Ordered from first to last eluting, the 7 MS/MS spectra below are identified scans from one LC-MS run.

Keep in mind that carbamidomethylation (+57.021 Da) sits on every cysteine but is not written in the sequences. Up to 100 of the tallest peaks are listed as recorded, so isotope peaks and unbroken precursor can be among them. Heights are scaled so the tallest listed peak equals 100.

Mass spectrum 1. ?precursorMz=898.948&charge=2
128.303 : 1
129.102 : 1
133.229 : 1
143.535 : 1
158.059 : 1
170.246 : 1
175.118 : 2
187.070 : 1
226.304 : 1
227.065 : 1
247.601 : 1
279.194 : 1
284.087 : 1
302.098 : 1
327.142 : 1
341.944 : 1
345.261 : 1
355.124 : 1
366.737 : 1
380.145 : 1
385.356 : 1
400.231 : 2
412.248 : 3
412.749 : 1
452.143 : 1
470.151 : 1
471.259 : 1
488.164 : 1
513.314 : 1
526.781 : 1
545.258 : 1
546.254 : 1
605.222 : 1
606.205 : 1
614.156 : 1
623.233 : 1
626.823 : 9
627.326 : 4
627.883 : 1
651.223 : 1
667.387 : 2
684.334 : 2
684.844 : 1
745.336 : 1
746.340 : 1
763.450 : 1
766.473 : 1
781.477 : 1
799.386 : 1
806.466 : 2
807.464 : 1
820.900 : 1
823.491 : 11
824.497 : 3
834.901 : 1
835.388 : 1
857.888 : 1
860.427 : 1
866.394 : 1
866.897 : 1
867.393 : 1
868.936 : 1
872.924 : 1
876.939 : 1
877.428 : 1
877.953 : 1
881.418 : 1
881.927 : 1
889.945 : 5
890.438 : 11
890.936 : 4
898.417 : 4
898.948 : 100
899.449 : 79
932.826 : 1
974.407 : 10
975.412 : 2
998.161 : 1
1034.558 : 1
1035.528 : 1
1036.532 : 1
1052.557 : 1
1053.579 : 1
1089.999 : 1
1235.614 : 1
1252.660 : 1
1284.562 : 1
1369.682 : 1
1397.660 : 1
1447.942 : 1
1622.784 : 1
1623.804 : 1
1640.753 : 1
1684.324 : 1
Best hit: KATEDAEGGDGPRLPQR, 99%
Cleavages seen: 10 of 16
Matched peaks:
898.95	precursor++
899.45	precursor++ M+1
890.44	precursor-NH3++
823.49	y7
974.41	b10
626.82	y12++
889.95	precursor-H2O++
627.33	y12++ M+1
890.94	precursor-NH3++ M+1
824.50	y7 M+1
975.41	b10 M+1
400.23	y3
175.12	y1
806.47	y7-NH3
684.33	y13++
545.26	b5
834.90	y16++
526.78	y10++
745.34	b7
513.31	y4
1052.56	y10
1622.78	b16
799.39	y15++
1252.66	y12
1235.61	y12-NH3
1397.66	b14
1284.56	b13
187.07	internal DA
1036.53	y10-NH3 M+1
766.47	y6
807.46	y7-NH3 M+1
1034.56	y10-H2O
1035.53	y10-NH3
746.34	b7 M+1

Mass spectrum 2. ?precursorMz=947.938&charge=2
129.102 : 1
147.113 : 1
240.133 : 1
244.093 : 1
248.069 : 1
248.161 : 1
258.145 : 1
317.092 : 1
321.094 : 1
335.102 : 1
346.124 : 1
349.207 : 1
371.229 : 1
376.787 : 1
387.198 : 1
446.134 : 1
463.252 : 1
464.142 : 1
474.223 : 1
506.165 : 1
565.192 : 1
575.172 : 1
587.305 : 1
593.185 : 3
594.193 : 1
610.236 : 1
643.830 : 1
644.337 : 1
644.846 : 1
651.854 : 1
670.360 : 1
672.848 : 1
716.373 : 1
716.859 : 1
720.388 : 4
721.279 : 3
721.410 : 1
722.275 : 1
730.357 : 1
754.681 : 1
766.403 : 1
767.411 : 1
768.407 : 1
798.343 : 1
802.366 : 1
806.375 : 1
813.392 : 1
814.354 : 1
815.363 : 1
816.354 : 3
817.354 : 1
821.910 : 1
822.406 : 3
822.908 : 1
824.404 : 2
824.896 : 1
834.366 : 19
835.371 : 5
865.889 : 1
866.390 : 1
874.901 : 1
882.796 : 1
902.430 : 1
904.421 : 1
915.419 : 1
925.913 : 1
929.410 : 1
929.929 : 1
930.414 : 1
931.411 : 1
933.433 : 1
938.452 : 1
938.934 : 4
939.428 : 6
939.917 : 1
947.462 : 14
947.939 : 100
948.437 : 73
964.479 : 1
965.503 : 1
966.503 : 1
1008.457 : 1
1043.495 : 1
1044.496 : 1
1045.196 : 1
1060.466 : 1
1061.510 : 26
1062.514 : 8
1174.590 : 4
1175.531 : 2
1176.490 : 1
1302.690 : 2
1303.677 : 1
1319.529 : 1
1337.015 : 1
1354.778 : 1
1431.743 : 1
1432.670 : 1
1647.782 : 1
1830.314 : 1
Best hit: SCSEEKIPEDGSLNTTK, 99%
Cleavages seen: 14 of 16
Matched peaks:
947.94	precursor++
948.44	precursor++ M+1
1061.51	y10
834.37	b7
1062.51	y10 M+1
939.43	precursor-NH3++
835.37	b7 M+1
938.93	precursor-H2O++
1174.59	y11
720.39	y7
593.19	b5
816.35	b7-H2O
721.28	b6
1302.69	y12
824.40	y15++
1044.50	y10-NH3
464.14	b4
806.38	a7
463.25	y4
248.07	b2
446.13	b4-H2O
817.35	b7-H2O M+1
1043.50	y10-H2O
346.12	internal SEE
129.10	y1-H2O
575.17	b5-H2O
904.42	y16++
349.21	y3
248.16	y2
240.13	internal EK-H2O
716.37	y13++
335.10	b3
815.36	b15-H2O++
866.39	b16-H2O++ M+1
1647.78	y15
1319.53	b12
1431.74	y13
147.11	y1
865.89	b16-H2O++
1060.47	b9
371.23	internal EKI
594.19	b5 M+1
651.85	y12++
874.90	b16++
317.09	b3-H2O
565.19	a5
474.22	y9-NH3++
258.15	internal EK

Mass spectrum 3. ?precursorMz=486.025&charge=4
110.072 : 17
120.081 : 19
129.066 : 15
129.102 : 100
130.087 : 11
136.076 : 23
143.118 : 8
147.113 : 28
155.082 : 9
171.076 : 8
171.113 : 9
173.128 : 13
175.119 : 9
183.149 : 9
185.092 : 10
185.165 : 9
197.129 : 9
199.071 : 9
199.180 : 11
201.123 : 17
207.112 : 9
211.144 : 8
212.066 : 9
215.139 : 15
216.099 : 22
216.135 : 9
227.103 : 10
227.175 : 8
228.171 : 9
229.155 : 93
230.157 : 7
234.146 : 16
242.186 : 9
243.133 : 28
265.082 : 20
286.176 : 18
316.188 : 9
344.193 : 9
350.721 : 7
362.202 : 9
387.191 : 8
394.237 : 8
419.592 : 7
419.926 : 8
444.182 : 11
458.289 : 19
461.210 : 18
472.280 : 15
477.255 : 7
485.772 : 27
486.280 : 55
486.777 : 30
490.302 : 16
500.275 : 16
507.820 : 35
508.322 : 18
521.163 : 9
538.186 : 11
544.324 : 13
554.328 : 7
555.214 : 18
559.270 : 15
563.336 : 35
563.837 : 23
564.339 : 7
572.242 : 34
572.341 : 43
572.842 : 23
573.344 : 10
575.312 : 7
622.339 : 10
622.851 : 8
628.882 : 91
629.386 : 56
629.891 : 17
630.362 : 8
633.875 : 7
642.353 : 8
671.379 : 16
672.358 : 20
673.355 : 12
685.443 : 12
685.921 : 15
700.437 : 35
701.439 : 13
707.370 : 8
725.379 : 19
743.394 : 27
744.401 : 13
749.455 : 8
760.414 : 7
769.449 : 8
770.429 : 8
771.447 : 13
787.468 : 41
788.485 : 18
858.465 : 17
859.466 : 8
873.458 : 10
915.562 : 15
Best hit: TNNNQILEVKSPIKQSK, 99%
Cleavages seen: 13 of 16
Matched peaks:
129.10	y1-H2O
628.88	y11++
629.39	y11++ M+1
572.34	y10++
787.47	y7
563.34	y10-H2O++
507.82	y9++
700.44	y6
572.24	b5
147.11	y1
572.84	y10++ M+1
563.84	y10-H2O++ M+1
216.10	b2
458.29	y8++
555.21	b5-NH3
508.32	y9++ M+1
629.89	y11++ M+2
490.30	y4
234.15	y2
915.56	y8
701.44	y6 M+1
130.09	y1-NH3
444.18	b4
573.34	y10++ M+2
199.07	b2-NH3
344.19	y3-H2O
362.20	y3
216.14	y2-H2O
749.46	y13++
394.24	y7++
419.93	y11+++ M+1
769.45	y7-H2O
350.72	y6++
419.59	y11+++
554.33	internal PIKQS
564.34	y10-H2O++ M+2

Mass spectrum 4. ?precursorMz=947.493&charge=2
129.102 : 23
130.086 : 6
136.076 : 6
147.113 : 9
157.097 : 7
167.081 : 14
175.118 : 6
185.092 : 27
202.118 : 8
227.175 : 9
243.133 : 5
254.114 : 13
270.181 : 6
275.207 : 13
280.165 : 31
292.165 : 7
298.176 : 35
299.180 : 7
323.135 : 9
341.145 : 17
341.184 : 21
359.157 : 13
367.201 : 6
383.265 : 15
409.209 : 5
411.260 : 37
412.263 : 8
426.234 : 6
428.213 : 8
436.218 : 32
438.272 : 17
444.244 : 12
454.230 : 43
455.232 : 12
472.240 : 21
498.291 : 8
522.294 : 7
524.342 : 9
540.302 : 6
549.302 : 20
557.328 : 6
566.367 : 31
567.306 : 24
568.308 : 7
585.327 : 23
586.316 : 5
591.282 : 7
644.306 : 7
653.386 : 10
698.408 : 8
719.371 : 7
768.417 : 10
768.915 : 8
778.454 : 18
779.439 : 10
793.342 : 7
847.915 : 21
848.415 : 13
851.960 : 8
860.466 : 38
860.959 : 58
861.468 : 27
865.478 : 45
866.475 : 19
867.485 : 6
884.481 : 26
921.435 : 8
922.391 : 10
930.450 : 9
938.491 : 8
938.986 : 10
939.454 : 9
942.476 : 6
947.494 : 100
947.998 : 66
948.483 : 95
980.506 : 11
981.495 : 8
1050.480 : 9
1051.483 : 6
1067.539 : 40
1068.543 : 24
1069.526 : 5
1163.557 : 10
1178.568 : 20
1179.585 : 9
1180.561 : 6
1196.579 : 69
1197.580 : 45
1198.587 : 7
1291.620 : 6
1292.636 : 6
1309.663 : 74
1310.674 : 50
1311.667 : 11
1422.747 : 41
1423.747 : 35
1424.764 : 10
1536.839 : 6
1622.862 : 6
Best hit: SSPSLLIESDSPDKYKK, 99%
Cleavages seen: 13 of 16
Matched peaks:
947.49	precursor++
1309.66	y11
1196.58	y10
948.00	precursor++ M+1
1310.67	y11 M+1
1197.58	y10 M+1
865.48	y7
454.23	b5-H2O
1422.75	y12
1067.54	y9
860.47	y15++
411.26	internal PSLL
298.18	internal PSL
1423.75	y12 M+1
280.17	internal PSL-H2O
566.37	y4
185.09	internal SP
1068.54	y9 M+1
129.10	y1-H2O
585.33	b6
472.24	b5
341.18	internal PDK
1178.57	y10-H2O
866.48	y7 M+1
341.15	b4-H2O
438.27	y3
167.08	internal SP-H2O
359.16	b4
275.21	y2
254.11	b3-H2O
444.24	a5
455.23	b5-H2O M+1
980.51	y8
1311.67	y11 M+2
653.39	internal PSLLIE
938.99	precursor-H2O++ M+1
768.42	y13++
524.34	internal PSLLI
147.11	y1
227.18	internal LL
698.41	b7
428.21	internal SPDK
938.49	precursor-H2O++
412.26	internal PSLL M+1
768.92	y13++ M+1
292.17	internal KY
1198.59	y10 M+2
157.10	internal SP-CO
299.18	internal PSL M+1
1622.86	y14
130.09	y1-NH3
136.08	Imm-Y
557.33	a6
867.49	y7 M+2
243.13	internal IE

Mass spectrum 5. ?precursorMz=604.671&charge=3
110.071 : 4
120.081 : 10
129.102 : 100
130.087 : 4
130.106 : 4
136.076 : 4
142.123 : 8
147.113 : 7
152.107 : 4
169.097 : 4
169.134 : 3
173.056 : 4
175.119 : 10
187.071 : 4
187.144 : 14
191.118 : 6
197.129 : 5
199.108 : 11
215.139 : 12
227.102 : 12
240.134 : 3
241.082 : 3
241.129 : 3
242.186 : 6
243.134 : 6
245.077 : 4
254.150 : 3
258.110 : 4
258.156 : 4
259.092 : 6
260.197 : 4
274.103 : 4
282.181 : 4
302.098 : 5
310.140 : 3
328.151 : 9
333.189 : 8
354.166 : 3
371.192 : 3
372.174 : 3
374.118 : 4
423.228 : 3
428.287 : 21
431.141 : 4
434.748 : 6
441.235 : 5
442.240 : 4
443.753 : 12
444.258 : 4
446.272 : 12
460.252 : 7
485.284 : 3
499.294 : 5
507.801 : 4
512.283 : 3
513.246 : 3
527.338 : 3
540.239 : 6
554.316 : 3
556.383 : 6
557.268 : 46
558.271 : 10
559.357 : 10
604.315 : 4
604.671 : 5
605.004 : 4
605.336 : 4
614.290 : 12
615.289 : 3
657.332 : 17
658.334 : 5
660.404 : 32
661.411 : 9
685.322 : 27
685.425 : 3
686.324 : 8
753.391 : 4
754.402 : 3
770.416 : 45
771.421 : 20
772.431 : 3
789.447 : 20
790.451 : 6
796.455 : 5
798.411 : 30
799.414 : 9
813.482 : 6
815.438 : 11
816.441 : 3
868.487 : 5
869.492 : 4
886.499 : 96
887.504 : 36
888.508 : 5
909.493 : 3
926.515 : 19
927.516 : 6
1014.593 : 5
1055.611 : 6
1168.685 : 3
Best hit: RTPSDGALKPETLLASR, 99%
Cleavages seen: 12 of 16
Matched peaks:
886.50	y8
557.27	b5
770.42	a8
887.50	y8 M+1
660.40	y6
798.41	b8
685.32	b7
789.45	y7
771.42	a8 M+1
657.33	a7
187.14	internal TL-CO
614.29	b6
215.14	internal TL
227.10	internal PE
446.27	y4
443.75	y8++
199.11	internal TP
559.36	y5
558.27	b5 M+1
175.12	y1
799.41	b8 M+1
328.15	internal PET
661.41	y6 M+1
333.19	y3
686.32	b7 M+1
790.45	y7 M+1
540.24	b5-NH3
434.75	y8-H2O++
242.19	internal LK
441.24	internal PETL
197.13	internal TL-H2O
888.51	y8 M+2
868.49	y8-H2O
658.33	a7 M+1
1014.59	y9
604.67	precursor+++
444.26	y8++ M+1
605.00	precursor+++ M+1
507.80	y9++
173.06	internal DG
605.34	precursor+++ M+2
869.49	y8-H2O M+1
258.16	b2
310.14	internal PET-H2O
554.32	internal PETLL
512.28	b10++
772.43	a8 M+2
615.29	b6 M+1
241.13	b2-NH3

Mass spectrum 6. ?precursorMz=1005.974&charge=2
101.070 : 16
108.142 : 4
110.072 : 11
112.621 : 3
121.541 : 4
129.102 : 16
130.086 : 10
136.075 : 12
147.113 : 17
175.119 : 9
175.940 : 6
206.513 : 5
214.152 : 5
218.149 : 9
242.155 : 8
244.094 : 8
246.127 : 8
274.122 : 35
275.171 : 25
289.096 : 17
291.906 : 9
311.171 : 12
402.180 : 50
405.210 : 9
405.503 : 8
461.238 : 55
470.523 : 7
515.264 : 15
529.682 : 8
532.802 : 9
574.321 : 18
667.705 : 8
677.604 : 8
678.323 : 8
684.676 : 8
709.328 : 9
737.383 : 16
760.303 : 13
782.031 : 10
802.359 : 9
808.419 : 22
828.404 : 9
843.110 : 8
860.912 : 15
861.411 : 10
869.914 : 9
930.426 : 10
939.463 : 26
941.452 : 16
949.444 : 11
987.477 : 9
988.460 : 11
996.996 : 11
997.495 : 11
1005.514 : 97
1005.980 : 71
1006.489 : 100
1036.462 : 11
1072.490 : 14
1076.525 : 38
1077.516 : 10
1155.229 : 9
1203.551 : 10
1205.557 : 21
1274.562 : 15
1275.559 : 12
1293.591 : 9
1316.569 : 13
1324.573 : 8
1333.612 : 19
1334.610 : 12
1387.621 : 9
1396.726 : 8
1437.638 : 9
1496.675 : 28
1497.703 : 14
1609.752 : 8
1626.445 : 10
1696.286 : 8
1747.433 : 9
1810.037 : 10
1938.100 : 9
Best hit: LCQLYQEHMAYIGEGAK, 99%
Cleavages seen: 15 of 16
Matched peaks:
461.24	y5
402.18	b3
1076.53	y10
274.12	b2
1496.68	y13
939.46	y9
275.17	y3
808.42	y8
1205.56	y11
1333.61	y12
574.32	y6
289.10	internal CQ
147.11	y1
737.38	y7
129.10	y1-H2O
101.07	Imm-Q
1274.56	b10
515.26	b4
860.91	y15-NH3++
1072.49	b8
1316.57	y12-NH3
136.08	Imm-Y
1275.56	b10 M+1
1334.61	y12 M+1
949.44	y16++
110.07	Imm-H
861.41	y15-NH3++ M+1
1203.55	b9
130.09	y1-NH3
218.15	y2
405.21	internal QLY
1437.64	b11
246.13	a2
1609.75	y14
244.09	internal GEG
678.32	b5

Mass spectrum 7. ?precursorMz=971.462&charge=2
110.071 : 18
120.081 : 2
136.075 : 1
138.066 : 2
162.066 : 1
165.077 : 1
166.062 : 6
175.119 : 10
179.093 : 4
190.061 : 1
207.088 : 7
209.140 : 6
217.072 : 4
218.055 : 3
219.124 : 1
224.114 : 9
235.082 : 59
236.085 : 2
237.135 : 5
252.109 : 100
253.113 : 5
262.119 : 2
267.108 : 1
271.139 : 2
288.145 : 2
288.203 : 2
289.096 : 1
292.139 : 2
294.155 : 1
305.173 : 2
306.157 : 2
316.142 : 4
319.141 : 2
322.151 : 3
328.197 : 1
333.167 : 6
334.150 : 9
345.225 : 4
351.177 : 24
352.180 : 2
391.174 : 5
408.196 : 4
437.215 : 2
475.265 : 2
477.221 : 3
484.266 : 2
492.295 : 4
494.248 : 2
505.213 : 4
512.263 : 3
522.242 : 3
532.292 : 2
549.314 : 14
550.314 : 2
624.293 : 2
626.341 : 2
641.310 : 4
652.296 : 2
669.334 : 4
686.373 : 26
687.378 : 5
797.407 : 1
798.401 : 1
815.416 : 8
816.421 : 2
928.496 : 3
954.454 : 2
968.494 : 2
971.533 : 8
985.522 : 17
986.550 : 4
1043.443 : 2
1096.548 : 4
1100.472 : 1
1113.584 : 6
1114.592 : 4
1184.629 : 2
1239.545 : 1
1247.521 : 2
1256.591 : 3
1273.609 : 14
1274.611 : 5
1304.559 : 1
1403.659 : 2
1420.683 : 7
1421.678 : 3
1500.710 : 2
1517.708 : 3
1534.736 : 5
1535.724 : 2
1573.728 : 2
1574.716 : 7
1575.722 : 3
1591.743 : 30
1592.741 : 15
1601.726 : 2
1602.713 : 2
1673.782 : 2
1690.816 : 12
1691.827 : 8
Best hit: NHVGNFCQGLEHGFGIR, 99%
Cleavages seen: 15 of 16
Matched peaks:
252.11	b2
235.08	b2-NH3
1591.74	y14
686.37	y6
351.18	b3
110.07	Imm-H
985.52	y9
1592.74	y14 M+1
549.31	y5
1273.61	y11
1690.82	y15
175.12	y1
224.11	a2
334.15	b3-NH3
815.42	y7
1691.83	y15 M+1
1420.68	y12
1574.72	y14-NH3
333.17	b3-H2O
209.14	internal HV-CO
1113.58	y10
687.38	y6 M+1
253.11	b2 M+1
237.14	internal HV
1534.74	y13
391.17	b4-NH3
1274.61	y11 M+1
492.30	y4
1096.55	y10-NH3
408.20	b4
345.23	y3
505.21	b5-NH3
1114.59	y10 M+1
928.50	y8
1421.68	y12 M+1
522.24	b5
1575.72	y14-NH3 M+1
1517.71	y13-NH3
1256.59	y11-NH3
532.29	y5-NH3
1673.78	y15-NH3
120.08	Imm-F
550.31	y5 M+1
1573.73	y14-H2O
816.42	y7 M+1
236.09	b2-NH3 M+1
288.20	y2
968.49	y9-NH3
319.14	internal GNF
352.18	b3 M+1
262.12	internal NF
271.14	internal VGN
475.27	y4-NH3
1403.66	y12-NH3
437.22	internal GLEH
494.25	a5
289.10	internal CQ
797.41	y7-H2O
267.11	internal EH
294.16	internal HVG
328.20	y3-NH3

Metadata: The sample: run type: standard. These are HCD spectra. Origin: chemical peptide synthesis.